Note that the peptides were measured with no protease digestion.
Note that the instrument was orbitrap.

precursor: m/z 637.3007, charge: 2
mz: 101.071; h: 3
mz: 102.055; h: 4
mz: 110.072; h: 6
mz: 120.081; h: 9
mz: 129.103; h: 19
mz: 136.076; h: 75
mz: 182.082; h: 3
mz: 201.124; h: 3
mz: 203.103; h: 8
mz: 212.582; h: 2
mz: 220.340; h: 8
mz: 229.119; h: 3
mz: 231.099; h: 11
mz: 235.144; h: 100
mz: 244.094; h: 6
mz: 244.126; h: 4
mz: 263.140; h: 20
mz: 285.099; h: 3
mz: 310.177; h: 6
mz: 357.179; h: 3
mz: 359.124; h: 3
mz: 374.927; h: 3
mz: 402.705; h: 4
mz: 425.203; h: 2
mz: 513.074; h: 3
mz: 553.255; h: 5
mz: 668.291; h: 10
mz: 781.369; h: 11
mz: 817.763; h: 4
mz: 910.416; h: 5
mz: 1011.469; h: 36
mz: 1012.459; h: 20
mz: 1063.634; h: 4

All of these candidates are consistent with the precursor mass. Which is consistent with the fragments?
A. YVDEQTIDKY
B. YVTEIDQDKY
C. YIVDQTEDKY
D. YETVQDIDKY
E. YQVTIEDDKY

The answer is B.

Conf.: 0.99
Annotated peaks: 101.071: imm. Q, 102.055: imm. E, 136.076: imm. Y, 182.082: y1, 201.124: int. VT, 203.103: int. TE-CO, 229.119: int. ID, 231.099: int. TE, 235.144: a2, 244.094: int. DQ, 263.140: b2, 310.177: y2, 357.179: int. IDQ, 425.203: y3, 553.255: y4, 668.291: y5, 781.369: y6, 910.416: y7, 1011.469: y8